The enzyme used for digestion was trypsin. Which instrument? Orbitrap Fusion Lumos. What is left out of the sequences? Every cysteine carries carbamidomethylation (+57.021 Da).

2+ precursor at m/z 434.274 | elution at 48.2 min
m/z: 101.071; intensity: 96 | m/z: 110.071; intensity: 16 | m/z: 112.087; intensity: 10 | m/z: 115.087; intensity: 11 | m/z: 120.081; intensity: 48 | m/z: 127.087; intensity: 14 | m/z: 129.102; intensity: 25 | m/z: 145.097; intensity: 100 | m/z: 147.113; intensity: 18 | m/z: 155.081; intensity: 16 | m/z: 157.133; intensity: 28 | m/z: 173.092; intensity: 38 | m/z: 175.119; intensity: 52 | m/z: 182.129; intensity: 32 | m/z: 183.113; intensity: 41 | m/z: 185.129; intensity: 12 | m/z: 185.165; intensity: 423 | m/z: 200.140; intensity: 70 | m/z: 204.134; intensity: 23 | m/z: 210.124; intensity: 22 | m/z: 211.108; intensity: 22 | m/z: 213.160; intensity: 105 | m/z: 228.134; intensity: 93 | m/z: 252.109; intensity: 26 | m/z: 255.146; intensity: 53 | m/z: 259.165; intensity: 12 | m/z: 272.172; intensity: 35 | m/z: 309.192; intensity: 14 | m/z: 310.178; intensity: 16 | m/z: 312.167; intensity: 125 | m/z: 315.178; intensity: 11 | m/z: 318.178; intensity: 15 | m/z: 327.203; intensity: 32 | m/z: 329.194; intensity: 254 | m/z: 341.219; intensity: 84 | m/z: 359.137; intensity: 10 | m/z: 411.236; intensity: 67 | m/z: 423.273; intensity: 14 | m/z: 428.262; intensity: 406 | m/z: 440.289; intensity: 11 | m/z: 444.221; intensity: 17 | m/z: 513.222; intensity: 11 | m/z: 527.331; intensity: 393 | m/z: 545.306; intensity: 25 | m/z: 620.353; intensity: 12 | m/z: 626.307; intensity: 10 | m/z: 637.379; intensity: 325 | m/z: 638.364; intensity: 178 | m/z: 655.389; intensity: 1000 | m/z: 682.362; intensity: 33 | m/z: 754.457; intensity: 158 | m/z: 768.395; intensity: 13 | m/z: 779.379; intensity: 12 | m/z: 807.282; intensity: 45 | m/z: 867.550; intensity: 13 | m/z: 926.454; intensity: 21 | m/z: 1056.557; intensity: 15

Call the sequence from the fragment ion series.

The precursor has m/z 434.274 and charge 2+, which gives a neutral mass of 866.533 Da.

The y-ion series, read from the C-terminus, with a start of 19.018 (water plus a proton):
y1 175.119: +156.101 = R
y2 272.172: +97.053 = P
y3 329.194: +57.022 = G
y4 428.262: +99.068 = V
y5 527.331: +99.069 = V
y6 655.389: +128.058 = Q
y7 754.457: +99.068 = V
Delta (MH+ - last y): 113.08 = L/I

The b ladder begins at 1.007 (a proton) and is read from the N-terminus:
b2 213.160: +212.153 = a gap that may be L/I + V (this step gives no order)
b3 341.219: +128.059 = Q
b4 440.289: +99.070 = V

Assigned peptide LVQVVGPR, theoretical mass 866.534 Da. The masses do not tell L from I, so that choice is not read from the ladders.

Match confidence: confident
Explained peaks:
655.389 → y6
185.165 → a2
428.262 → y4
527.331 → y5
329.194 → y3
638.364 → y6-NH3
754.457 → y7
312.167 → y3-NH3
213.160 → b2
101.071 → Imm-Q
228.134 → int(VQ)
341.219 → b3
200.140 → int(VQ-CO)
411.236 → y4-NH3
255.146 → y2-NH3
175.119 → y1
272.172 → y2
327.203 → int(VQV)
155.081 → int(GP)
127.087 → int(GP-CO)
440.289 → b4
112.087 → Imm-R-NH3
Likely co-fragmented peptide: TAALFNHNINGK (3+, m/z 433.90): y1 147.113, b2 173.092, y2 204.134, y3 318.178, y5 545.306, y6 682.362, y9 1056.557